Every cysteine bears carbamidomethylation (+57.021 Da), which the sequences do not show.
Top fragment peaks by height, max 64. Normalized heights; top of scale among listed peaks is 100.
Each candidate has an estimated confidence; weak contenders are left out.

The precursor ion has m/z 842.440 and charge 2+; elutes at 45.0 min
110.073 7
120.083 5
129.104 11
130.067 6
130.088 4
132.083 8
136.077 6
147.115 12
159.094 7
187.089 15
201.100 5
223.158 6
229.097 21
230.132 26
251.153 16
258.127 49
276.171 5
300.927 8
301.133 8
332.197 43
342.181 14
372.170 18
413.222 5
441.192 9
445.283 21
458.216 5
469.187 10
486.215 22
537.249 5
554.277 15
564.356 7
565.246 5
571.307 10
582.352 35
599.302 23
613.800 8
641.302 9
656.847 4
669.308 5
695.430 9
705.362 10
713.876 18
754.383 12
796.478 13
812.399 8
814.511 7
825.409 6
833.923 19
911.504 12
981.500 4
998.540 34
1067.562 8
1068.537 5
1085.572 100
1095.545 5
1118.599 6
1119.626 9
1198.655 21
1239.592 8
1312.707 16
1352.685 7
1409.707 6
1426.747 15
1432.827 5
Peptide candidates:
1) AWNNLSSDTIHIGQK 0.99
Modifications: none
Calculated mass: 1682.8376 Da
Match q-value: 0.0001
Species: Carnobacterium maltaromaticum
Order taken from the database: A1-W2, I10-H11
Fragment ions:
110.073 7 imm. H
120.083 5 ?
129.104 11 y1-H2O
130.067 6 ?
130.088 4 y1-NH3
132.083 8 ?
136.077 6 ?
147.115 12 y1
159.094 7 imm. W
187.089 15 ?
201.100 5 NN-CO internal
223.158 6 IH-CO internal
229.097 21 NN internal
230.132 26 a2
251.153 16 IH internal
258.127 49 b2
276.171 5 ?
300.927 8 ?
301.133 8 WN internal
332.197 43 y3
342.181 14 NNL internal
372.170 18 b3
413.222 5 ?
441.192 9 ?
445.283 21 y4
458.216 5 ?
469.187 10 b4-NH3
486.215 22 b4
537.249 5 ?
554.277 15 ?
564.356 7 ?
565.246 5 ?
571.307 10 a5
582.352 35 ?
599.302 23 b5
613.800 8 ?
641.302 9 ?
656.847 4 ?
669.308 5 b6-NH3
695.430 9 y6
705.362 10 y13-NH3^2
713.876 18 y13^2
754.383 12 ?
796.478 13 y7
812.399 8 ?
814.511 7 ?
825.409 6 ?
833.923 19 prec-NH3^2
911.504 12 y8
981.500 4 ?
998.540 34 y9
1067.562 8 y10-H2O
1068.537 5 y10-NH3
1085.572 100 y10
1095.545 5 ?
1118.599 6 ?
1119.626 9 ?
1198.655 21 y11
1239.592 8 b11
1312.707 16 y12
1352.685 7 b12
1409.707 6 b13
1426.747 15 y13
1432.827 5 ?

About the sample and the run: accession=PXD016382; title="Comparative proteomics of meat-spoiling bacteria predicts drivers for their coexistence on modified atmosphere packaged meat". Experimental condition: material: bacterial cells; medium: meat simulation medium; time: exponential growth phase. Protease used: trypsin. Which instrument and fragmentation? Q Exactive HF-X and HCD.